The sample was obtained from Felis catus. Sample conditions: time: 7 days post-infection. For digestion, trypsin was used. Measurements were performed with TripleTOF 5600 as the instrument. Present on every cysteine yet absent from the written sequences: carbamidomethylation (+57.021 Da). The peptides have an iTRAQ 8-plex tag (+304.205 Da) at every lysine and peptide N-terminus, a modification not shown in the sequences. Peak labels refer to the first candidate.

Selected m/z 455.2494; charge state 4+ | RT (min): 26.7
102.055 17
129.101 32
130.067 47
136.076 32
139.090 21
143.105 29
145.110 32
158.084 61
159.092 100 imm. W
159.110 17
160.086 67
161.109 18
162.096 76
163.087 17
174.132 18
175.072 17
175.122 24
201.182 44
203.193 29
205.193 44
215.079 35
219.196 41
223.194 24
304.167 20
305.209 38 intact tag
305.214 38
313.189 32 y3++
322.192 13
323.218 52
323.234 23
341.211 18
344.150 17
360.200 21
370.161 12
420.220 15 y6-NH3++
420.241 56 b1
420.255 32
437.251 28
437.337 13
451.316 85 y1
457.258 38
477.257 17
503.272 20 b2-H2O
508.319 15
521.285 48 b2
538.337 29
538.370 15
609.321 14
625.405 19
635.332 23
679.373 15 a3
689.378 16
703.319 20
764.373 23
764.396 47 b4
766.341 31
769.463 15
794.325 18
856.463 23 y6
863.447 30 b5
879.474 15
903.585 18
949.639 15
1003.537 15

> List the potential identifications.
DTWGVVSSGSSK 0.99

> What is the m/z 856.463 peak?
The identity of the m/z 856.463 peak is y6: the last 6 residues (SSGSSK), charge 1+.

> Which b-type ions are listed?
b1, b2, b4 and b5.

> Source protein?
Titin (TTN, A0ABI8A553), residues 19792 to 19803.

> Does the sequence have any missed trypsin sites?
None present.